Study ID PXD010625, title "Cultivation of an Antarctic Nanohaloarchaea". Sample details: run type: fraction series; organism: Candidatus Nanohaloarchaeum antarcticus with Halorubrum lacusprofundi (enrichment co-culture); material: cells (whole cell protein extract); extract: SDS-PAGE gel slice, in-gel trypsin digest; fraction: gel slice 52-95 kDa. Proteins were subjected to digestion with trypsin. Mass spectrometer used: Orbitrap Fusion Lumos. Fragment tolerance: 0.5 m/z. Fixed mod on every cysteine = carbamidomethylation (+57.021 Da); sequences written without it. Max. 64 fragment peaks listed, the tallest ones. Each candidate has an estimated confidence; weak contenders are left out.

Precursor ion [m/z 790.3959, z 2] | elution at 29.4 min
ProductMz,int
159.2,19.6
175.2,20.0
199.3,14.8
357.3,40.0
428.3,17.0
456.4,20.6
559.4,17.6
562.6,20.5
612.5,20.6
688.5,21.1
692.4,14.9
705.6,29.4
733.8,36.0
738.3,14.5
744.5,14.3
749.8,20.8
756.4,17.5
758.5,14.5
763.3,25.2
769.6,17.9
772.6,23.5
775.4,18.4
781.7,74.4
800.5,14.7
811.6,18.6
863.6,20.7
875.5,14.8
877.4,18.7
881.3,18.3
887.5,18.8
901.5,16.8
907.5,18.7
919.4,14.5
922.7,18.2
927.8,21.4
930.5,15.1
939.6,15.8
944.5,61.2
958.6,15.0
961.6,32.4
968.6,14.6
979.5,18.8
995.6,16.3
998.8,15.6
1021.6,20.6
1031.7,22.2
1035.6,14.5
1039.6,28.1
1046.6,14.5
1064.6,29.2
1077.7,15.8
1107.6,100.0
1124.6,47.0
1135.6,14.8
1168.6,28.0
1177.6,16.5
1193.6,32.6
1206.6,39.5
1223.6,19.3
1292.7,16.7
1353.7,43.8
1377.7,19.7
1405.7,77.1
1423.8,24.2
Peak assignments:
y1: 175.2
y4: 559.4
y5: 688.5
y8: 961.6
y9: 1124.6
y10: 1223.6
y10(2+): 612.5
y11(2+): 705.6
y12(2+): 733.8
b3: 357.3
b4: 456.4
b7: 763.3
b9: 1021.6
b10: 1177.6
b12: 1405.7
y7-17: 887.5
y8-17: 944.5
y9-17: 1107.6
y10-17: 1206.6
a4: 428.3
a12: 1377.7
precursor-18(2+): 781.7
imm. W: 159.2
Likeliest peptide: LGWVYGSEERVER - secure, 99%
Modifications: none; Elemental formula: C70H106N20O22; Calculated mass: 1578.7791 Da; Intensity explained: 50%; Bonds covered: 10 of 12; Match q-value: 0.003; Precursor neutral mass: 1578.777 Da